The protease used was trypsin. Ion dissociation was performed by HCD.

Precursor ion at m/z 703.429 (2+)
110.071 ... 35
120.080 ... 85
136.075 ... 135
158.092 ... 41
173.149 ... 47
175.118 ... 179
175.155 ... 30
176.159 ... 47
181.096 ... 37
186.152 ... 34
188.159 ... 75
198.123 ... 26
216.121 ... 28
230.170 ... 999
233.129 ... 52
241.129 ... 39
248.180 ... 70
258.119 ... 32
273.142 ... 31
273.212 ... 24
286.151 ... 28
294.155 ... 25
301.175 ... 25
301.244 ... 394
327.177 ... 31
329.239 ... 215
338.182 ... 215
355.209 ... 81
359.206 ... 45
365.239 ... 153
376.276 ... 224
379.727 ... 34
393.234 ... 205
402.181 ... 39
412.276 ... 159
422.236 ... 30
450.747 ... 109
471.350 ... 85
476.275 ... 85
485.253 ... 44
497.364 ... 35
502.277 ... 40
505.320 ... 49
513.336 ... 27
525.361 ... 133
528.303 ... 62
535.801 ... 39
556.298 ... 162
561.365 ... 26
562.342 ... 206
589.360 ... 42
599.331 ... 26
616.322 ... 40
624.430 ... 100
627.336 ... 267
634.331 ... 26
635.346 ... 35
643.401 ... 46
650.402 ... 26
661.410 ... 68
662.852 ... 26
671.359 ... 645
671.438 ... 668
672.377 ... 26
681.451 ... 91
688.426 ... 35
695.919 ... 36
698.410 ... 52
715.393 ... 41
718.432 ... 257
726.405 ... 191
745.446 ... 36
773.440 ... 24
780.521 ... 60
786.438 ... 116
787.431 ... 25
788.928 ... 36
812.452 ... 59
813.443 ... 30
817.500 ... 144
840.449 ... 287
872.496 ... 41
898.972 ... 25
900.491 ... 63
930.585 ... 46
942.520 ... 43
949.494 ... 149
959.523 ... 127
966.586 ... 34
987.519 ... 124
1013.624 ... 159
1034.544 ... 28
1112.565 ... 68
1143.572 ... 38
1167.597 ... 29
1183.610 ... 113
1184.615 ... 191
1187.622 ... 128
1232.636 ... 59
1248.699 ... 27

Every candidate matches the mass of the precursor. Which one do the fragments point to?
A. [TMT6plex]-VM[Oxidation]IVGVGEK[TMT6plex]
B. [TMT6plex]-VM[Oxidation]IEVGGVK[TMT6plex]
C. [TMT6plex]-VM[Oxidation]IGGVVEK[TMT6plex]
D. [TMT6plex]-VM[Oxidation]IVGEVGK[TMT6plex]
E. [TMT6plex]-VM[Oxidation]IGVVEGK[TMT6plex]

A, peptide [TMT6plex]-VM[Oxidation]IVGVGEK[TMT6plex]. The b and y ions that match come to 12 for A, 6 for B, 7 for C, 10 for D and 9 for E.

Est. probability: 99%
Fragment assignments:
mz,ion
230.170,whole tag
301.244,a1
329.239,b1
376.276,y1
412.276,b2-64
476.275,b2
505.320,y2
525.361,b3-64
561.365,a3
562.342,y3
589.360,b3
624.430,b4-64
643.401,y4-18
661.410,y4
681.451,b5-64
688.426,b4
718.432,y5
745.446,b5
780.521,b6-64
817.500,y6
930.585,y7
966.586,b8-64
1013.624,y8-64